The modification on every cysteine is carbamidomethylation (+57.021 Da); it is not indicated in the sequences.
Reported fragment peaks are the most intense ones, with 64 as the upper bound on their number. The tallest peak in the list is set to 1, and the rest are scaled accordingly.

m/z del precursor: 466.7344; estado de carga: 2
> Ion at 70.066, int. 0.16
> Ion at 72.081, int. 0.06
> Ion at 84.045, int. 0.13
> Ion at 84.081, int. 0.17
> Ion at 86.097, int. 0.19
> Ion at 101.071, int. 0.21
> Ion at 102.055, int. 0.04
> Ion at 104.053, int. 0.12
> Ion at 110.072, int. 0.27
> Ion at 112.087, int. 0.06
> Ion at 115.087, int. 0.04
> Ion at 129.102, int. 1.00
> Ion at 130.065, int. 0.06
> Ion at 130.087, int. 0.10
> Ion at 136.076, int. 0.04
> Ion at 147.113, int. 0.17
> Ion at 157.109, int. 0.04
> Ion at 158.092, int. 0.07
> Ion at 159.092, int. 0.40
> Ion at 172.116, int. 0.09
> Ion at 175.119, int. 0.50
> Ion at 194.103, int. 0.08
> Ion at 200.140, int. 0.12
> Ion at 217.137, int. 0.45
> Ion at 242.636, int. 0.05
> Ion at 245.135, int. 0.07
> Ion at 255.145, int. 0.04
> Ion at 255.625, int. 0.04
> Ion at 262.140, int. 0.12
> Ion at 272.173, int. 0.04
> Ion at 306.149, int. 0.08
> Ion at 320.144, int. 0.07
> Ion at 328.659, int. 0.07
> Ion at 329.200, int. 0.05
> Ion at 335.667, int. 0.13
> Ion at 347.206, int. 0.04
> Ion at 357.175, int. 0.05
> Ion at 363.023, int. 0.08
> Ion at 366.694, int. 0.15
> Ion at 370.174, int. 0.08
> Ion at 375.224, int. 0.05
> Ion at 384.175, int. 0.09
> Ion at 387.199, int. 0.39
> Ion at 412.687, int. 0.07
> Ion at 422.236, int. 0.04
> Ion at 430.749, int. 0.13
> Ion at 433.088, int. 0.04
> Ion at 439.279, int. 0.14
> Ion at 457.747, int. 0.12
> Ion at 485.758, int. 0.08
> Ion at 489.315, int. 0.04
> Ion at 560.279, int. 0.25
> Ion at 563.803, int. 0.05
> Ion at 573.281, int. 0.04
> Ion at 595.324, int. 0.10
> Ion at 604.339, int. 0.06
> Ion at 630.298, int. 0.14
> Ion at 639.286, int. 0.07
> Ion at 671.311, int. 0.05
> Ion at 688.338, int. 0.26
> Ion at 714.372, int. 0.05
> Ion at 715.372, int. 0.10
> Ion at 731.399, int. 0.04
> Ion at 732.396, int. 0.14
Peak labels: 175.119 y1; 272.173 y2; 560.279 y6; 688.338 y7; 245.135 b2; 157.109 y1-H2O; 158.092 y1-NH3; 255.145 y2-NH3; 671.311 y7-NH3; 335.667 y7-H2O++; 217.137 a2; 70.066 imm. P; 84.045 imm. Q-NH3; 86.097 imm. L/I; 101.071 imm. Q; 104.053 imm. M; 112.087 imm. R-NH3
Putative peptide: MLQGSSGPR
Confidence: almost certain
Alternative assignments: none in contention
Mods: none
Cleavages seen: 4 of 8
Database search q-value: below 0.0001
Source protein: ATPase/kinase associated with arginine transport (argK, Q0RFZ9)
Location: 223-231
Residues the ladder does not order: M1-L2, G4-G7

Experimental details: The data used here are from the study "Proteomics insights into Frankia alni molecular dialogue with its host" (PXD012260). Species: Frankia alni ACN14a. Conditions of this sample: strain: ACN14a. Enzyme used for proteolysis: trypsin. These spectra were measured on Q Exactive.